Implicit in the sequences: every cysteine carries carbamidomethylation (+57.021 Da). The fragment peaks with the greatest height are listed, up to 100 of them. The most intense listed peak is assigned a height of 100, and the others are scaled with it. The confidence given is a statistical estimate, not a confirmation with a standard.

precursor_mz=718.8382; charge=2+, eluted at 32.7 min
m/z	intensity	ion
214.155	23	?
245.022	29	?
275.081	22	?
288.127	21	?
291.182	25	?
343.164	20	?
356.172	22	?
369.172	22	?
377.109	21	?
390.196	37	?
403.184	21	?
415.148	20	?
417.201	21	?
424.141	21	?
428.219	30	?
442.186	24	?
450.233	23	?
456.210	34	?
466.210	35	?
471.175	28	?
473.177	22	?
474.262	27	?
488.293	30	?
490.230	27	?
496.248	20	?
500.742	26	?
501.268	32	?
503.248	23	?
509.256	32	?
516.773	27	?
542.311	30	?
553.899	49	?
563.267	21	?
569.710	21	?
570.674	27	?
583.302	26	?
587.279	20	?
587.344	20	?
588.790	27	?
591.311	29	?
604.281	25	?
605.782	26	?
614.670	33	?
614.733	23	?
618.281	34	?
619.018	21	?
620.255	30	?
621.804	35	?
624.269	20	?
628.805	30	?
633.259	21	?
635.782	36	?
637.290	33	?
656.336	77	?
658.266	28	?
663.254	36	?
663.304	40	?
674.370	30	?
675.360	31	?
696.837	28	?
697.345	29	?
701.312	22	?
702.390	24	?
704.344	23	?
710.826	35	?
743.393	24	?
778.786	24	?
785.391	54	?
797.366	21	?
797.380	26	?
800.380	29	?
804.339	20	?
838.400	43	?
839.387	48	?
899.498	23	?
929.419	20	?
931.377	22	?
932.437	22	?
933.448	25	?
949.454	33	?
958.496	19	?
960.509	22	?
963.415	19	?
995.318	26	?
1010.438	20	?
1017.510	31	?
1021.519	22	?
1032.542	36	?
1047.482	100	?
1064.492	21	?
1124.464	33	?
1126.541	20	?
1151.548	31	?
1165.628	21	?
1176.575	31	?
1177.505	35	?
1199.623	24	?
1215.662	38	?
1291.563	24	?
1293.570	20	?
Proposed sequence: unknown
Observed mass: 1435.662 Da

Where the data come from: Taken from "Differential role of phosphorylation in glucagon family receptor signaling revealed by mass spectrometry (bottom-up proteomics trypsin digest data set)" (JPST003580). The biological source of the sample is Homo sapiens. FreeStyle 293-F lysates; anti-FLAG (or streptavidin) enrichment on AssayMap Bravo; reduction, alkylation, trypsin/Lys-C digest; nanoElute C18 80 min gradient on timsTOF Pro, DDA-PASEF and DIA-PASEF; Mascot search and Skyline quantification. Sample details: strain: FreeStyle 293-F; material: cells; treatment: glucagon (1-29); dose: 1 µM; time: 10 min. Digestion of the proteins employed trypsin.